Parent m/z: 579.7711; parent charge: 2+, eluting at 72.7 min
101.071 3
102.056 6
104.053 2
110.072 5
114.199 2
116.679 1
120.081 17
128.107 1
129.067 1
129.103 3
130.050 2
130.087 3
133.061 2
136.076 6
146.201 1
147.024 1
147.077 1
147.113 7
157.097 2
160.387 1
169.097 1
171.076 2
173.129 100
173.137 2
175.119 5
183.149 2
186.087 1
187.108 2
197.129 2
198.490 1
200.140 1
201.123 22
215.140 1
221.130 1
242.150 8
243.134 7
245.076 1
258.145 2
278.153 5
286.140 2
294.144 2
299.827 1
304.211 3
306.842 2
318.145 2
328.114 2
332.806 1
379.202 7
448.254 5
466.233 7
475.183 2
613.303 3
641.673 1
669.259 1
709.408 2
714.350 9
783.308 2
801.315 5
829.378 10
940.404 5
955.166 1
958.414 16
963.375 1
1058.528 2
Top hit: SLEDTFSTMK (confident)
Backbone bonds with an ion: 8 of 9
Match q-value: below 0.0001
From protein: Inverted formin-2 (INF2, Q27J81)
Protein positions: 905-914
Precursor neutral mass: 1157.528 Da
Specificity: one end was not made by the enzyme
Order not shown by the fragments: S1-L2
Assigned peaks:
m/z 147.113: y1
m/z 278.153: y2
m/z 379.202: y3
m/z 466.233: y4
m/z 613.303: y5
m/z 714.350: y6
m/z 829.378: y7
m/z 958.414: y8
m/z 201.123: b2
m/z 129.103: y1-H2O
m/z 130.087: y1-NH3
m/z 940.404: y8-H2O
m/z 173.129: a2
m/z 215.140: int LE-CO
m/z 243.134: int LE
m/z 245.076: int ED
m/z 102.056: imm E
m/z 104.053: imm M
m/z 120.081: imm F

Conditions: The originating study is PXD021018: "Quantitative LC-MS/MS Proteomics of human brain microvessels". The sample analysed here came from Homo sapiens. Recorded for this sample: material: brain microvessels; extract: tryptic peptides (FASP). Digestion protease: trypsin. The mass spectrometer used was Q Exactive HF, with HCD as the fragmentation method.